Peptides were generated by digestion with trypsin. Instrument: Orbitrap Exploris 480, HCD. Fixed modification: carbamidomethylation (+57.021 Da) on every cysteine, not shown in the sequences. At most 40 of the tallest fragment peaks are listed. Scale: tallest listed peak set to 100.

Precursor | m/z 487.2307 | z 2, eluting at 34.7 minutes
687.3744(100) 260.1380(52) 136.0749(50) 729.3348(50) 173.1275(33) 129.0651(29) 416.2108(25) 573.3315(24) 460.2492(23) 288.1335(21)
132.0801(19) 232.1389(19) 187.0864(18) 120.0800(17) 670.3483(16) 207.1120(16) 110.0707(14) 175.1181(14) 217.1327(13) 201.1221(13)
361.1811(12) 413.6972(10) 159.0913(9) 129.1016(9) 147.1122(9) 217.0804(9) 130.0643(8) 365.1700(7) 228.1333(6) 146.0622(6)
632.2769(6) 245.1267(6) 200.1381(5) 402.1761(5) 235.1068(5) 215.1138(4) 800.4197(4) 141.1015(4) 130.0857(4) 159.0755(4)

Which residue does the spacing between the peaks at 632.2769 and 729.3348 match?
That is a gap of 97.0579, so it matches proline (P) (residue mass 97.0528).

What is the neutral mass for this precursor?
972.447 Da, calculated as (m/z − 1.00728) × 2.

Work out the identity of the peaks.
| m/z | ion |
|---|---|
| 120.08 | Imm-F |
| 136.07 | Imm-Y |
| 175.12 | y1+ |
| 217.13 | a2+ |
| 245.13 | b2+ |
| 365.17 | y5++ |
| 413.70 | y6++ |
| 632.28 | y4+ |
| 729.33 | y5+ |

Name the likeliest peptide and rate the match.
FPPYYMR (98%)
Another precursor seems to contribute: TWNLVEGR, 2+, precursor 487.75. Ions: y2+ 232.14, b2+ 288.13, y3+ 361.18, b3+ 402.18, y4+ 460.25, y5+ 573.33, y6+ 687.37